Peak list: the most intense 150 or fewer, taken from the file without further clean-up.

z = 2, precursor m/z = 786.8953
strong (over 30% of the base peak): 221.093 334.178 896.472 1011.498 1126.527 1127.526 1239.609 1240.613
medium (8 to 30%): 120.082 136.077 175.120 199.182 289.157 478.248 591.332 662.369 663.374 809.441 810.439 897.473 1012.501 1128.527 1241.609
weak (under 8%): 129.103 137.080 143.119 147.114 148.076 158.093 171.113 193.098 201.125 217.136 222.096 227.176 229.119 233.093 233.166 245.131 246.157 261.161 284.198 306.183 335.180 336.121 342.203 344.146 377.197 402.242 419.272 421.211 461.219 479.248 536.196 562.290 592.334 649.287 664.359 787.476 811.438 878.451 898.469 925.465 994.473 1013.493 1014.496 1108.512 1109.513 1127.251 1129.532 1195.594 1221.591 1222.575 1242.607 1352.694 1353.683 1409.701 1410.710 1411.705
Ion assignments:
- imm. F, 120.082
- imm. Y, 136.077
- imm. Y iso1, 137.080
- GI-CO internal, 143.119
- y(1)-NH3+, 158.093
- GI internal, 171.113
- y(1)+, 175.120
- a(2)+, 193.098
- IL-CO internal, 199.182
- LD-CO internal, 201.125
- b(2)+, 221.093
- b(2)+ iso1, 222.096
- IL internal, 227.176
- LD internal, 229.119
- y(2)+, 246.157
- GIL internal, 284.198
- a(3)+, 306.183
- b(3)+, 334.178
- b(3)+ iso1, 335.180
- ILD internal, 342.203
- LDD internal, 344.146
- y(3)+, 377.197
- y(4)-NH3+, 461.219
- y(4)+, 478.248
- y(4)+ iso1, 479.248
- b(5)+, 562.290
- y(5)+, 591.332
- y(5)+ iso1, 592.334
- y(6)+, 662.369
- y(6)+ iso1, 663.374
- y(7)+, 809.441
- y(7)+ iso1, 810.439
- y(7)+ iso2, 811.438
- y(8)+, 896.472
- y(8)+ iso1, 897.473
- y(8)+ iso2, 898.469
- y(9)-NH3+, 994.473
- y(9)+, 1011.498
- y(9)+ iso1, 1012.501
- y(10)-H2O+, 1108.512
- y(10)-H2O+ iso1, 1109.513
- y(10)+, 1126.527
- y(10)+ iso1, 1127.526
- y(10)+ iso2, 1128.527
- y(10)+ iso3, 1129.532
- y(11)-H2O+, 1221.591
- y(11)-NH3+, 1222.575
- y(11)+, 1239.609
- y(11)+ iso1, 1240.613
- y(11)+ iso2, 1241.609
- y(11)+ iso3, 1242.607
- y(12)+, 1352.694
Match: YGILDDSFALTMAR
How sure: secure, 99%
Explained intensity: 92% | Bond coverage: 12 of 13 | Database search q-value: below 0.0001 | Measured neutral mass: 1571.776 Da

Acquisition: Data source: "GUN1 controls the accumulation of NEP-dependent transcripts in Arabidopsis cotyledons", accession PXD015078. Origin (species): Arabidopsis thaliana. Sample conditions: strain: Col-0; genotype: wild type; material: seedlings (cotyledons); treatment: lincomycin; time: 6 days after sowing; extract: soluble protein fraction. The proteins were cleaved with trypsin. The measurements were made on Q Exactive.